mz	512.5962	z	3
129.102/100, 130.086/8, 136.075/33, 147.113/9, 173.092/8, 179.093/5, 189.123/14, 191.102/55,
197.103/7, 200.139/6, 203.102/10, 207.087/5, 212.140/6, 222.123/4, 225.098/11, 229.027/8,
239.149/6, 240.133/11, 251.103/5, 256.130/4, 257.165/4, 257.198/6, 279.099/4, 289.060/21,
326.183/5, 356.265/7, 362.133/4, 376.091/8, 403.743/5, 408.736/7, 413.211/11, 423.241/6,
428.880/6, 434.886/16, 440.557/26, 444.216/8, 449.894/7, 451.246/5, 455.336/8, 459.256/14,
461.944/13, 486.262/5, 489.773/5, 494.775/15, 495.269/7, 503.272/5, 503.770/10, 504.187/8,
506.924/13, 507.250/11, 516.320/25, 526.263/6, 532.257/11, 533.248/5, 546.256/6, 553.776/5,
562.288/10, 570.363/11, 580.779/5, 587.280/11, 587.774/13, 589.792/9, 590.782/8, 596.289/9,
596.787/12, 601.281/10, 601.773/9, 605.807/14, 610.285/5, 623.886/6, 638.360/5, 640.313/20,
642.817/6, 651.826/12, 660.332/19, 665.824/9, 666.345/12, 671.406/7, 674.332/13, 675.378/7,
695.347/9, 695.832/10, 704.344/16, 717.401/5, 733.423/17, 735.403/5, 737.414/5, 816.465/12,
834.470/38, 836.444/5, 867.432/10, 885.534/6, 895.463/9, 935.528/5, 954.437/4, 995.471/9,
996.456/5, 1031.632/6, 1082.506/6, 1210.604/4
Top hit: KQVEVRMHDSHLG, probability 0.99
Modified residues: none; Formula: C64H106N22O20S; Calculated monoisotopic mass: 1534.7674 Da; Explained intensity: 18%; Backbone bonds with an ion: 7 of 12; Source protein: Excitatory amino acid transporter 2 (SLC1A2, P43004); Position in protein: 12-24; Specificity: one end was not made by the enzyme
Peak annotations: 640.313 = y11(2+); 704.344 = y12(2+); 605.807 = b10(2+); 189.123 = y2; 506.924 = parent-NH3(3+); 674.332 = b11(2+); 413.211 = y4; 240.133 = b2-NH3; 695.832 = y12-NH3(2+); 562.288 = b9(2+); 695.347 = y12-H2O(2+); 665.824 = b11-NH3(2+); 590.782 = y10(2+); 526.263 = y9(2+); 239.149 = b2-H2O; 326.183 = y3; 553.776 = b9-NH3(2+); 1210.604 = b10; 257.165 = b2

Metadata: The material is from Homo sapiens. Recorded for this sample: material: frontal cortex; clinical group: Alzheimer's disease. Digested with Lys-N. Setup: Orbitrap Eclipse, HCD.